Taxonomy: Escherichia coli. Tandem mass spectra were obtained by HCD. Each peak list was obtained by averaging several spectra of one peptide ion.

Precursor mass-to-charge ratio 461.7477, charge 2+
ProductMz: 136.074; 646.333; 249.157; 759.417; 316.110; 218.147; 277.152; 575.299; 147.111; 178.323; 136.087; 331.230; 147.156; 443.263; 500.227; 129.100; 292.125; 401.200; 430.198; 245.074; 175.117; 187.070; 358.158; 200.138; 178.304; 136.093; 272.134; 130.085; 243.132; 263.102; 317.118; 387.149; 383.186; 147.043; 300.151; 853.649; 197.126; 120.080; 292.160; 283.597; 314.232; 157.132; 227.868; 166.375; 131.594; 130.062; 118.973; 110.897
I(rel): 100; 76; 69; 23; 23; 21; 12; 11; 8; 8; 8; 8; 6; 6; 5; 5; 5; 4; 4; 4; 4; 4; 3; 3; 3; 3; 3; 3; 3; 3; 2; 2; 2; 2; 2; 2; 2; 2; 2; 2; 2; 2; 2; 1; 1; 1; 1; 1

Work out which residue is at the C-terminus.
Lysine, i.e. K.

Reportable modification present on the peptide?
No, nothing to report.

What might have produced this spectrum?
1. YLADEIAK 99%

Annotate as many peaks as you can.
129.100 y1-H2O | 130.085 y1-NH3 | 136.074 imm. Y | 147.111 y1 | 187.070 int. AD | 200.138 y2-H2O | 218.147 y2 | 243.132 int. EI | 245.074 int. DE | 249.157 a2 | 277.152 b2 | 300.151 int. LAD | 316.110 int. ADE | 317.118 int. ADE isotope | 331.230 y3 | 358.158 int. DEI | 575.299 y5 | 646.333 y6 | 759.417 y7

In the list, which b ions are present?
b2.

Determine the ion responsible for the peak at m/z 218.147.
m/z 218.147 is labelled y2, which refers to the last 2 residues (AK), charge 1+.

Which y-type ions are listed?
y1, y2, y3, y5, y6 and y7.